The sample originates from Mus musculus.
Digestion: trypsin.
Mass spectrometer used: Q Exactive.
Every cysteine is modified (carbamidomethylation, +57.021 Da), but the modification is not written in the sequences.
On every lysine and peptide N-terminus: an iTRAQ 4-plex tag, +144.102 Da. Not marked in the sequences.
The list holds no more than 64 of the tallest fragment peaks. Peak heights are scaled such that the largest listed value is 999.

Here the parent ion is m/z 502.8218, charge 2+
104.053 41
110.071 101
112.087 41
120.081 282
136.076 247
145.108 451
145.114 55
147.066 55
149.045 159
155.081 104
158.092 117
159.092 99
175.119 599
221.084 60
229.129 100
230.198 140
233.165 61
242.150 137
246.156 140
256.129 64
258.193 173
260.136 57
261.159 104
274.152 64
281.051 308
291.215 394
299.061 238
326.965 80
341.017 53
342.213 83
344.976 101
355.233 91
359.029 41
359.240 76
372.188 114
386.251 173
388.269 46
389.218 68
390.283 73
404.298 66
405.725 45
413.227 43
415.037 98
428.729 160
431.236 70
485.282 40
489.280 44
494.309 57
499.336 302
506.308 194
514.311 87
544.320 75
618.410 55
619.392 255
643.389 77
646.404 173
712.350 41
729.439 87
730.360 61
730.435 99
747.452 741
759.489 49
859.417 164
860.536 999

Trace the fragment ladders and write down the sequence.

With a charge of 2+, the precursor at m/z 502.8218 amounts to 1003.629 Da as a neutral molecule.

y-ion series, C-terminus onward, starting at 19.018 (water plus a proton):
y1 175.119: +156.101 = R
y2 246.156: +71.037 = A
y3 359.240: +113.084 = L/I
y4 506.308: +147.068 = F
y5 619.392: +113.084 = L/I
y6 747.452: +128.060 = Q
MH+ exceeds the last y ion by 257.18, corresponding to L/I with the terminal +144.10

b series, read from the N-terminus, beginning at a proton (1.007):
b1 258.193: +257.186 = L/I with the terminal +144.10
b2 386.251: +128.058 = Q
b3 499.336: +113.085 = L/I
b4 646.404: +147.068 = F
b5 759.489: +113.085 = L/I
Final b -> MH+ less water: 227.14 = maybe A + R, or L/I + N, or Q + V; order not shown

Matched peptide: IQLFLAR. Calculated mass: 1003.630 Da. The steps do not tell L from I, so the letters chosen there are not shown by the ladders.

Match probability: 99%
Fragment assignments: 112.087 immonium R-NH3, 120.081 immonium F, 145.108 intact tag, 158.092 y1-NH3, 175.119 y1, 229.129 y2-NH3, 230.198 a1, 233.165 int. LF-CO, 242.150 int. QL, 246.156 y2, 258.193 b1, 261.159 int. LF, 342.213 y3-NH3, 359.240 y3, 386.251 b2, 389.218 int. QLF, 489.280 y4-NH3, 494.309 prec-NH3 2+, 499.336 b3, 506.308 y4, 618.410 a4, 619.392 y5, 646.404 b4, 747.452 y6, 759.489 b5